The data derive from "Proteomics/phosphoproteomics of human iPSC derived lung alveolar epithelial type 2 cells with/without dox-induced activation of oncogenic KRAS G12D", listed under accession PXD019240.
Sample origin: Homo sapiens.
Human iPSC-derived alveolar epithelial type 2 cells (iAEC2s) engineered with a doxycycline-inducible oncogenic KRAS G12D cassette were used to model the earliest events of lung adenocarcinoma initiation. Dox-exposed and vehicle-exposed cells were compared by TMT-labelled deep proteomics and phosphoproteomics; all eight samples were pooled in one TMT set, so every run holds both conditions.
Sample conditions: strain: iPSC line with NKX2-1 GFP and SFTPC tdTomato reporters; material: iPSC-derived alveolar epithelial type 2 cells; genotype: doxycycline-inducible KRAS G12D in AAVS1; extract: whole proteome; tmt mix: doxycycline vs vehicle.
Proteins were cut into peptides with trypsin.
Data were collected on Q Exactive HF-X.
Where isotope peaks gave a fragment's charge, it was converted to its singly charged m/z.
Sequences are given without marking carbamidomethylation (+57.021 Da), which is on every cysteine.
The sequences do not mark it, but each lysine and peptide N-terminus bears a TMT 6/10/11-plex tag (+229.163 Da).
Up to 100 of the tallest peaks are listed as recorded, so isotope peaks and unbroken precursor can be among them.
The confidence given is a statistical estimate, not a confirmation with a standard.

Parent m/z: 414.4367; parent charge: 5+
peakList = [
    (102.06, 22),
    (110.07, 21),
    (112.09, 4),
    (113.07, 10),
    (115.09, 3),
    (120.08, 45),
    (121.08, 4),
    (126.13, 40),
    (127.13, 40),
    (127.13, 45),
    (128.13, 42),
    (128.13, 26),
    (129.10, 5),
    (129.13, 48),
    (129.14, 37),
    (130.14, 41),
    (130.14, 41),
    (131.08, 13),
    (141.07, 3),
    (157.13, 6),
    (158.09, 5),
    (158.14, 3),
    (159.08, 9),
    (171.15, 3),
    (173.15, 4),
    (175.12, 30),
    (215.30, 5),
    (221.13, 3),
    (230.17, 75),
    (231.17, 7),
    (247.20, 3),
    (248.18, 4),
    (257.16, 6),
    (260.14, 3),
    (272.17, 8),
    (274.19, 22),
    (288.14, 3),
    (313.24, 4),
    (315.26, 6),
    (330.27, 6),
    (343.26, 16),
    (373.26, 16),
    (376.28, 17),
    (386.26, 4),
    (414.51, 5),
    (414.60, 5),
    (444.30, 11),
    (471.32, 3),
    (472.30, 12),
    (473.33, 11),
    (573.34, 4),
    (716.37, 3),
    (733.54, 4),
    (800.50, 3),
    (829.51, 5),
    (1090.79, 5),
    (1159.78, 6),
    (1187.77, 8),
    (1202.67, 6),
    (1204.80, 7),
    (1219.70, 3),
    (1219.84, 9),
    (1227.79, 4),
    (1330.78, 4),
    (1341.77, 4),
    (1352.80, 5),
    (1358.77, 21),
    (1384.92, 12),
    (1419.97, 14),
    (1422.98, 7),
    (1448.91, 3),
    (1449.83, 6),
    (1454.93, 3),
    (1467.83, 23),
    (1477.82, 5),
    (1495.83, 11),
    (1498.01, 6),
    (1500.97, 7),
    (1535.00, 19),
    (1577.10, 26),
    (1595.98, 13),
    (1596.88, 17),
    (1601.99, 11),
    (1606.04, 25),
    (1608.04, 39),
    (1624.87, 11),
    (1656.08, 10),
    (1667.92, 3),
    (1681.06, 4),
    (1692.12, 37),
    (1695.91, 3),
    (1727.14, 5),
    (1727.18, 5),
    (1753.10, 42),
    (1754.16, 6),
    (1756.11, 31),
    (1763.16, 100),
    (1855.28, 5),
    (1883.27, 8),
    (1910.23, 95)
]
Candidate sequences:
1. LEEDKERHEAVVR	very high
Modifications: only the fixed ones
Formula: C83[13C]8H152N24[15N]2O28
Theoretical neutral mass: 2067.1478 Da
Intensity explained: 48%
Bonds covered: 11 of 12
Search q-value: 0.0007
Organism: Homo sapiens
Measured neutral mass: 2067.147 Da
Order taken from the database: K5-E6
Fragment ions: 230.17 [cleaved tag]; 129.13 [tag reporter]; 127.13 [tag reporter]; 128.13 [tag reporter]; 130.14 [tag reporter]; 130.14 [tag reporter]; 126.13 [tag reporter]; 127.13 [tag reporter]; 129.14 [tag reporter]; 175.12 [y1]; 128.13 [tag reporter]; 1467.83 [y10]; 274.19 [y2]; 102.06 [Imm-E]; 110.07 [Imm-H]; 1358.77 [b7]; 1596.88 [y11]; 343.26 [b1]; 373.26 [y3]; 472.30 [b2]; 1624.87 [b9]; 444.30 [y4]; 1495.83 [b8]; 231.17 [cleaved tag isotope]; 315.26 [a1]; 1449.83 [y10-H2O]; 257.16 [y2-NH3]; 1202.67 [b6]; 1477.82 [b8-H2O]; 1352.80 [y9]; 158.09 [y1-NH3]; 573.34 [y5]; 112.09 [Imm-R-NH3]; 1330.78 [a7]; 716.37 [b4]; 1695.91 [b10]; 1667.92 [a10]